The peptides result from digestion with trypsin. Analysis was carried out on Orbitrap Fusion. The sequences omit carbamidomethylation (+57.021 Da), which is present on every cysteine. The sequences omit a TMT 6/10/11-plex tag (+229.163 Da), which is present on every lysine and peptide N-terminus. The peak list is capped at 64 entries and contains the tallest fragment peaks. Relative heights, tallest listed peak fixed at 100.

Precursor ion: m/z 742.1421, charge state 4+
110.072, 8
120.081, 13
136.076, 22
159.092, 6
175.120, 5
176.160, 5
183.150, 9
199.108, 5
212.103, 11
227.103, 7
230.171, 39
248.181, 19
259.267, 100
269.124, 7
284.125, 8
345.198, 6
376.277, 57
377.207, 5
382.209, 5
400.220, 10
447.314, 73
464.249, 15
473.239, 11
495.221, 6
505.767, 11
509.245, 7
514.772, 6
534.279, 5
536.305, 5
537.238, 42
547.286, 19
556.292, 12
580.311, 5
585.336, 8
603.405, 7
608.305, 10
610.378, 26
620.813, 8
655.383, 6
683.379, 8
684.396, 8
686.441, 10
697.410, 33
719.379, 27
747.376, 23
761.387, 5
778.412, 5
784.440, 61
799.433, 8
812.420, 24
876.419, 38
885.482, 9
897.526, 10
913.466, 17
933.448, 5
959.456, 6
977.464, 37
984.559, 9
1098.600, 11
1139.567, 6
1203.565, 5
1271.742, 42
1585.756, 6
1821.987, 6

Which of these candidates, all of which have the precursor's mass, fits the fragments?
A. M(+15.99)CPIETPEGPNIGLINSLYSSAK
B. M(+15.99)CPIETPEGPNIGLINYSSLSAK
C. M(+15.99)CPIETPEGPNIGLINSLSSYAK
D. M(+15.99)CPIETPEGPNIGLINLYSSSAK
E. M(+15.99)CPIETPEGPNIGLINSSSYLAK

Answer: C
Matched ions (b and y): 12 for A, 10 for B, 14 for C, 10 for D and 11 for E.

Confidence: 99%
Ion assignments: imm(Y) (136.076) | internal-TP (199.108) | internal-PN (212.103) | internal-PE (227.103) | intact tag (230.171) | internal-GPN (269.124) | internal-PEG (284.125) | y1 (376.277) | b1 (377.207) | internal-GPNI (382.209) | y2 (447.314) | b2-CH4SO (473.239) | internal-PEGPN (495.221) | a2 (509.245) | b2 (537.238) | internal-PEGPNI (608.305) | y3 (610.378) | b4-CH4SO (683.379) | y4 (697.410) | a4 (719.379) | b4 (747.376) | y5 (784.440) | b5-CH4SO (812.420) | b5 (876.419) | y6 (897.526) | b6-CH4SO (913.466) | b6-H2O (959.456) | b6 (977.464) | y7 (984.559) | y8 (1098.600) | b8-CH4SO (1139.567) | b8 (1203.565)